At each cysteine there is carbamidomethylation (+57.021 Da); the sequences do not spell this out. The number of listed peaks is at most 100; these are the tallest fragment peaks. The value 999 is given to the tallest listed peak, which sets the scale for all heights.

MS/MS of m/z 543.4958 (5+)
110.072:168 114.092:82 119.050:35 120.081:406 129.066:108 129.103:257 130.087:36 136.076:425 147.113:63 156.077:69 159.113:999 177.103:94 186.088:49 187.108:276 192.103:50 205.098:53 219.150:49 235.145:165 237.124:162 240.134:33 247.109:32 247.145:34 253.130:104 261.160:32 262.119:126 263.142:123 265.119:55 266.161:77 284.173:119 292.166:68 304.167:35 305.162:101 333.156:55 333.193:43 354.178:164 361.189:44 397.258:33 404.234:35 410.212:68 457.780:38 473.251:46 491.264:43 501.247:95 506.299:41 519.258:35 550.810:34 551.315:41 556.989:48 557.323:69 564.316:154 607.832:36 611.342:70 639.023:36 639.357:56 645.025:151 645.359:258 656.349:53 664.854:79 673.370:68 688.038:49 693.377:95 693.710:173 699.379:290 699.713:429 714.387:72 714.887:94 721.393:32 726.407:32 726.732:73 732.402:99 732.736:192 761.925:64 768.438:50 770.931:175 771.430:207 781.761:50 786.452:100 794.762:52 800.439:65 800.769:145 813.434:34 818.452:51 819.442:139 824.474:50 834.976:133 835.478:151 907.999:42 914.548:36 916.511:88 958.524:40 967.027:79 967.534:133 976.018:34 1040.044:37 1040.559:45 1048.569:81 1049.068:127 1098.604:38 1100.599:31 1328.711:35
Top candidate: SVAGGFVYTYKLVNNGEKLEFLHK
Match probability: 99%
Mods: none
Molecular formula: C127H193N31O35
Theoretical neutral mass: 2712.4275 Da
Precursor error: +5.5 ppm
Share of listed intensity explained: 84%
Backbone bonds with an ion: 19 of 23
Protein: Splicing factor 3B subunit 3 (SF3B3, Q15393)
Location: 919-942
Neutral mass: 2712.443 Da
Assigned peaks: 147.113 (y(1)), 284.173 (y(2)), 397.258 (y(3)), 673.370 (y(5)), 786.452 (y(6)), 914.548 (y(7)), 457.780 (y(7)++), 550.810 (y(9)++), 607.832 (y(10)++), 1328.711 (y(11)), 664.854 (y(11)++), 714.387 (y(12)++), 770.931 (y(13)++), 834.976 (y(14)++), 556.989 (y(14)+++), 916.511 (y(15)++), 611.342 (y(15)+++), 967.027 (y(16)++), 645.025 (y(16)+++), 1048.569 (y(17)++), 699.379 (y(17)+++), 732.402 (y(18)+++), 800.439 (y(20)+++), 819.442 (y(21)+++), 187.108 (b(2)), 519.258 (b(6)), 693.377 (b(13)++), 129.103 (y(1)-H2O), 130.087 (y(1)-NH3), 266.161 (y(2)-H2O), 656.349 (y(5)-NH3), 768.438 (y(6)-H2O), 761.925 (y(13)-H2O++), 907.999 (y(15)-NH3++), 958.524 (y(16)-NH3++), 1040.044 (y(17)-NH3++), 240.134 (b(3)-H2O), 354.178 (b(5)-H2O), 501.247 (b(6)-H2O), 159.113 (a(2)), 491.264 (a(6)), 129.066 (internal-AG), 177.103 (internal-GF-CO), 186.088 (internal-AGG), 205.098 (internal-GF), 219.150 (internal-FV-CO), 235.145 (internal-VY-CO), 237.124 (internal-YT-CO), 247.109 (internal-YT-H2O), 247.145 (internal-FV), 261.160 (internal-FL), 262.119 (internal-GGF), 263.142 (internal-VY), 265.119 (internal-YT), 292.166 (internal-YK), 304.167 (internal-GFV), 333.156 (internal-AGGF), 361.189 (internal-GGFV), 506.299 (internal-TYKL), 110.072 (imm. H), 120.081 (imm. F), 136.076 (imm. Y), 551.315 (y(9)++ isotope), 557.323 (y(14)+++ isotope), 645.359 (y(16)+++ isotope), 699.713 (y(17)+++ isotope), 714.887 (y(12)++ isotope), 732.736 (y(18)+++ isotope), 771.430 (y(13)++ isotope), 800.769 (y(20)+++ isotope), 835.478 (y(14)++ isotope), 967.534 (y(16)++ isotope), 1049.068 (y(17)++ isotope)

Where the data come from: The sample was taken from Homo sapiens. Proteolysis was carried out with trypsin. Ion dissociation was performed by HCD.